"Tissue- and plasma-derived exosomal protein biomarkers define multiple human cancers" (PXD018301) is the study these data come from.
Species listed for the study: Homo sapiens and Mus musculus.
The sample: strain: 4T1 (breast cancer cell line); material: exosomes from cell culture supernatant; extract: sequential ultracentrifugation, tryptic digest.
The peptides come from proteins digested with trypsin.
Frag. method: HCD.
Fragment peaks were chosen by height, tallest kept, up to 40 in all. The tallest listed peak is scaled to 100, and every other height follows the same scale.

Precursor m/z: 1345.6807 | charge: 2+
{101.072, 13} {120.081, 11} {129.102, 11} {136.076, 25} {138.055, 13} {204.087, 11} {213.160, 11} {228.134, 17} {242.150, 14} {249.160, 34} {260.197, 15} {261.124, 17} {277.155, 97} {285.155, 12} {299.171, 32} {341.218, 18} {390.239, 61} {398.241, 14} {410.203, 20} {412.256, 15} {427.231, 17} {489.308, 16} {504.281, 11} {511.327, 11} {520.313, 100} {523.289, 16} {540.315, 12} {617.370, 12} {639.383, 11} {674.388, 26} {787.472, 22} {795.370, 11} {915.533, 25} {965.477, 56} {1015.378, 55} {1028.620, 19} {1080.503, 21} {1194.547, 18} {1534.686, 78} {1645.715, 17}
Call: IYIVQGLQLQPQDNN(deam)GLC(cam)DPYIK - very strong, 99%
Calculated monoisotopic mass: 2689.3422 Da; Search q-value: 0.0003; Source protein: Myoferlin (Myof, Q69ZN7); Location: 1544-1566; Species: Mus musculus; Observed mass: 2689.347 Da
Labelled peaks:
101.072	imm(Q)
129.102	y(1)-18
136.076	imm(Y)
213.160	int. IV
228.134	int. VQ
242.150	int. LQ
249.160	a(2)
260.197	y(2)
261.124	int. PY
277.155	b(2)
285.155	int. VQG
299.171	int. QGL
341.218	int. IVQ
390.239	b(3)
398.241	int. IVQG
412.256	int. GLQL
427.231	int. QGLQ
489.308	b(4)
504.281	int. YIVQ
520.313	y(4)
617.370	b(5)
674.388	b(6)
787.472	b(7)
795.370	y(6)
915.533	b(8)
965.477	y(8)
1028.620	b(9)
1080.503	y(9)
1194.547	y(10)
1534.686	y(13)
1645.715	y(14)-17